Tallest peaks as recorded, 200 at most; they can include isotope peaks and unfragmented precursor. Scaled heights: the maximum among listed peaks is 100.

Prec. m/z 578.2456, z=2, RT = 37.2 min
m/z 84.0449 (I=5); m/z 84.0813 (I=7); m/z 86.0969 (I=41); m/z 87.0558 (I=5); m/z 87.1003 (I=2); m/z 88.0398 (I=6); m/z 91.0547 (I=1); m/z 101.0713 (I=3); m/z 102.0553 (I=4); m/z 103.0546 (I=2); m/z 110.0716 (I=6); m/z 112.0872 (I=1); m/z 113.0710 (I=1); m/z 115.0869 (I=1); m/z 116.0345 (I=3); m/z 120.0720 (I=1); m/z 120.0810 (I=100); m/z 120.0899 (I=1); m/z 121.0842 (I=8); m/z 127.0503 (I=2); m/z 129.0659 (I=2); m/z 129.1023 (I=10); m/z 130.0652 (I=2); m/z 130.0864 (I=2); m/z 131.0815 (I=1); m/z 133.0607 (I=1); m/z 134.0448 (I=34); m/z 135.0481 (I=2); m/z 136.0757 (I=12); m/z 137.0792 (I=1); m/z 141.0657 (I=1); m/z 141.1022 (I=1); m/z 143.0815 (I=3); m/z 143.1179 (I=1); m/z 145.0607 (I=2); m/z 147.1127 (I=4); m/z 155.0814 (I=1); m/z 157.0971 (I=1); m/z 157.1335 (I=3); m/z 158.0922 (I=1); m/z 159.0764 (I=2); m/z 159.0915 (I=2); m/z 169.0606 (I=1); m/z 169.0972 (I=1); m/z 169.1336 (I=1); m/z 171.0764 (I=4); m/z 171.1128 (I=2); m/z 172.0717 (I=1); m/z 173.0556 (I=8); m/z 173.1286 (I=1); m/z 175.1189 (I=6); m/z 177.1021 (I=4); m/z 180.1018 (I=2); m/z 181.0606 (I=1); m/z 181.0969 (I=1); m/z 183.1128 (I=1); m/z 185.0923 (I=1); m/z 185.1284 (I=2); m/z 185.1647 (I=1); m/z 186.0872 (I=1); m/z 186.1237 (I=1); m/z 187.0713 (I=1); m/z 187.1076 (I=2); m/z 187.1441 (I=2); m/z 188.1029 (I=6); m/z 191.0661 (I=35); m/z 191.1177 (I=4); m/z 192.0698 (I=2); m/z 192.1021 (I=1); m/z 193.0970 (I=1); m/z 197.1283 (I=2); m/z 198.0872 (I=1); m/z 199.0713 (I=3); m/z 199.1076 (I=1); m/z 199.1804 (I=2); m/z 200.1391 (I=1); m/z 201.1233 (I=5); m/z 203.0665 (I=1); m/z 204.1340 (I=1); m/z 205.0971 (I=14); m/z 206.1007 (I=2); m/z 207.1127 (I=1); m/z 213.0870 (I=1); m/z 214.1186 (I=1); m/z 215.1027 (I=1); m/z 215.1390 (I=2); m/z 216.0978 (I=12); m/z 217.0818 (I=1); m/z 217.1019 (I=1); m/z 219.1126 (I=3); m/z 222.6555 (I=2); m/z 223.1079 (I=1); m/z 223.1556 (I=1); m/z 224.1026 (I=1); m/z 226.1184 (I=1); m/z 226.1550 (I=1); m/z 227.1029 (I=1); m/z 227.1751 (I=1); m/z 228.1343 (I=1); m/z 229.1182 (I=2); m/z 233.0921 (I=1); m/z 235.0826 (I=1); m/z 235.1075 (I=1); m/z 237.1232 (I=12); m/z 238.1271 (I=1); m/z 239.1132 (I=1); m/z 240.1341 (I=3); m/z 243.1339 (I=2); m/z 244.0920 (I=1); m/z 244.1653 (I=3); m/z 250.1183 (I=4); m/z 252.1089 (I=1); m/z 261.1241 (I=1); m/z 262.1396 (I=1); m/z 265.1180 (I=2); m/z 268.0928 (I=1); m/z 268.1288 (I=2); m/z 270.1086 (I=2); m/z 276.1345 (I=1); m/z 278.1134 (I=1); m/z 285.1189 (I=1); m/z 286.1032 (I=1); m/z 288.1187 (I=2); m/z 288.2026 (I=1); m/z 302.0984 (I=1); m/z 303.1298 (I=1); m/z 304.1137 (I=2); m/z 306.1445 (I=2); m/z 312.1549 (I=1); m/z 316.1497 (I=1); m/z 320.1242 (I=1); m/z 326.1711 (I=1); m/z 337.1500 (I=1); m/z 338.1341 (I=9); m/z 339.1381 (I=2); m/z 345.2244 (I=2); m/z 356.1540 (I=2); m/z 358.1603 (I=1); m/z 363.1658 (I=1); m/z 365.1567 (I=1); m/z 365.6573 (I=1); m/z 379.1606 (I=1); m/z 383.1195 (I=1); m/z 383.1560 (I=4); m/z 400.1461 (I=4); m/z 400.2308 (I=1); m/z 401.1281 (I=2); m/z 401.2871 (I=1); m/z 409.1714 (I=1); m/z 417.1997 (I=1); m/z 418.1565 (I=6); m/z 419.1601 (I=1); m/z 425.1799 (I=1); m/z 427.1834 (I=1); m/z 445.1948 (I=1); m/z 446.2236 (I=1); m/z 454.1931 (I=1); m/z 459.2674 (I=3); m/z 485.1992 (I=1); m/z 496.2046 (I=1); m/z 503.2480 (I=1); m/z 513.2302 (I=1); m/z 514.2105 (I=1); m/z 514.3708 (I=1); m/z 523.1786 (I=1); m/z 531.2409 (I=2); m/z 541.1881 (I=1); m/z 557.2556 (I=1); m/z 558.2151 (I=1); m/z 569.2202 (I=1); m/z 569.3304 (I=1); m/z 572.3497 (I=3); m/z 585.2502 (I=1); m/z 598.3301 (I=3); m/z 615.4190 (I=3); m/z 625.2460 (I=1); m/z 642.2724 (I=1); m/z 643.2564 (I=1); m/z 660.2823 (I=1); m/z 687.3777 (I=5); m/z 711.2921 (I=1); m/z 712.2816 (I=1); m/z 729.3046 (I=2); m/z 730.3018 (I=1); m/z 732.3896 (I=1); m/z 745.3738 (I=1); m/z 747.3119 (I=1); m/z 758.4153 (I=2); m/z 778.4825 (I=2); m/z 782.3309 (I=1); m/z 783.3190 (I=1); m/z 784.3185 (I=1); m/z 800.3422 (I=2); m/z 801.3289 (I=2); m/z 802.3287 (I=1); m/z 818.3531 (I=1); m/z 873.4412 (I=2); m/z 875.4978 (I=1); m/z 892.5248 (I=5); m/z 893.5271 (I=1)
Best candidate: NTSDIESAFGD - 99%
Modifications: none
Formula: C47H70N12O22
Error: +3.4 ppm
Intensity explained: 63%
Cleavages seen: 9 of 10
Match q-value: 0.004
Cleavage: one end was not made by the enzyme
Peak assignments: imm. E-H2O (84.04), imm. L/I (86.10), a1+ (87.06), imm. L/I isotope (87.10), imm. D (88.04), imm. E (102.06), y1-H2O+ (116.03), imm. F (120.08), imm. F isotope (121.08), internal SA-CO (131.08), y1+ (134.04), y1+ isotope (135.05), internal SA-H2O (141.07), internal SA (159.08), y2-H2O+ (173.06), internal FG-CO (177.10), a2+ (188.10), y2+ (191.07), internal AF-CO (191.12), y2+ isotope (192.07), b2-H2O+ (198.09), b2-NH3+ (199.07), internal DI-CO (201.12), internal SD (203.07), internal FG (205.10), internal FG isotope (206.10), internal IE-CO (215.14), b2+ (216.10), internal ES (217.08), b2+ isotope (217.10), internal AF (219.11), internal DI (229.12), internal IE (243.13), internal ESA-H2O (270.11), internal AFG (276.13), b3-H2O+ (285.12), b3-NH3+ (286.10), internal ESA (288.12), b3+ (303.13), internal TSD (304.11), internal SAF (306.14), internal SDI (316.15), y3-H2O+ (320.12), y3+ (338.13), y3+ isotope (339.14), internal DIE (358.16), internal SAFG (363.17), b4-H2O+ (400.15), b4-NH3+ (401.13), y4+ (409.17), internal TSDI (417.20), b4+ (418.16), b4+ isotope (419.16), internal SDIE (445.19), y5+ (496.20), a5+ (503.25), b5-H2O+ (513.23), b5-NH3+ (514.21), b5+ (531.24), y6+ (625.25), b6-H2O+ (642.27), b6-NH3+ (643.26), b6+ (660.28), b7-H2O+ (729.30), b7-H2O+ isotope (730.30), b7+ (747.31), b8-H2O+ (800.34), b8-NH3+ (801.33), b8-NH3+ isotope (802.33), b8+ (818.35)

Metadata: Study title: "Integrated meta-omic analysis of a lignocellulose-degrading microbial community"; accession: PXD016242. Experimental condition: organism: SEM1b microbial consortium (Ruminiclostridium thermocellum, Coprothermobacter proteolyticus, Methanothermobacter thermautotrophicus and others); material: cells from culture; medium: spruce cellulose medium; time: 23 h. enzyme=trypsin. Tandem mass spectra were obtained on Q Exactive by means of HCD fragmentation.